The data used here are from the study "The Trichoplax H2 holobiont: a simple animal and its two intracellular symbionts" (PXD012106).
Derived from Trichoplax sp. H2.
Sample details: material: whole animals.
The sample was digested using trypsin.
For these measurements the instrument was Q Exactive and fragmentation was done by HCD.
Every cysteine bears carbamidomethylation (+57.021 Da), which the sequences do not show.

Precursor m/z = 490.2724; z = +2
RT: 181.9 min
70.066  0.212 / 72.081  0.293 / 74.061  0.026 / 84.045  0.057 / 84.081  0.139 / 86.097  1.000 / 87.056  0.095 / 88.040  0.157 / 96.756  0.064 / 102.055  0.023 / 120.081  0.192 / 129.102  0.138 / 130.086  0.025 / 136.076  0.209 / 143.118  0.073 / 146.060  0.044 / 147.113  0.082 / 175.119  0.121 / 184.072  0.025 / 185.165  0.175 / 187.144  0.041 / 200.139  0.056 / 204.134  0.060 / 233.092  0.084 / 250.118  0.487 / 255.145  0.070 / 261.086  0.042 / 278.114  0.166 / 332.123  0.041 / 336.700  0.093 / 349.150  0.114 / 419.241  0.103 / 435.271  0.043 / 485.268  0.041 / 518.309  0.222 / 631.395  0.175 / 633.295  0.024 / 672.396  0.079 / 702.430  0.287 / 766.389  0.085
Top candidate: NYALVFPR, 99%
Mods: none | Molecular formula: C47H70N12O11 | Monoisotopic mass: 978.5287 Da | Explained intensity: 70% | Bonds covered: 5 of 7 | Observed mass: 978.530 Da | Order taken from the database: N1-Y2, F6-P7
What each peak is:
70.066,immonium P
72.081,immonium V
86.097,immonium L/I
87.056,a1
120.081,immonium F
136.076,immonium Y
175.119,y1
250.118,a2
255.145,y2-NH3
261.086,b2-NH3
278.114,b2
332.123,b3-NH3
349.150,b3
419.241,y3
518.309,y4
631.395,y5
702.430,y6